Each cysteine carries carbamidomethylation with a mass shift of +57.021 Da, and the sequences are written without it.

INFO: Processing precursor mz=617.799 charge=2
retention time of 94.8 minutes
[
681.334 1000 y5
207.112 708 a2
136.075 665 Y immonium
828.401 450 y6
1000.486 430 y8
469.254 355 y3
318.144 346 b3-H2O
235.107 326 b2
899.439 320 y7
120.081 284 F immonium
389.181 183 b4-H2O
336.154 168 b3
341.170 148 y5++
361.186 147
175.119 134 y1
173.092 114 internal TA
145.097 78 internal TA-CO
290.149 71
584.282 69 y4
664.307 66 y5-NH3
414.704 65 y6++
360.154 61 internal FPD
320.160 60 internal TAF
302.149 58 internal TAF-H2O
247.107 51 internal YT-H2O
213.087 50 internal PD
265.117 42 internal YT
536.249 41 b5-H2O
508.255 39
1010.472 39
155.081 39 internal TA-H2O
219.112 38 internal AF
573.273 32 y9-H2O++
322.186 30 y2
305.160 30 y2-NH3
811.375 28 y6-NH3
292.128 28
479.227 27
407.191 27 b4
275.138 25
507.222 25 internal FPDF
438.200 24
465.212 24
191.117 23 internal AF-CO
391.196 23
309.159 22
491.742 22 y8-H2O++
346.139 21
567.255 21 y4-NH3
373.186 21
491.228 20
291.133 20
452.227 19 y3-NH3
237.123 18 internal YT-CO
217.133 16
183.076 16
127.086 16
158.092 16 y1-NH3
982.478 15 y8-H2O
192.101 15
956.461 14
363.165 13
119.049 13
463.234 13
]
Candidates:
  AYTAFPDFFR | secure, 99%
Matched intensity: 91% | Bonds covered: 8 of 9 | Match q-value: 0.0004 | Precursor neutral mass: 1233.583 Da

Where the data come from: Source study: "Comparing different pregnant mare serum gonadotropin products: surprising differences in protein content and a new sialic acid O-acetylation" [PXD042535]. Source organism: Equus caballus. Sample details: material: pregnant mare serum gonadotropin product; product: company D. Digestion was done with trypsin. Note that the instrument was Q Exactive.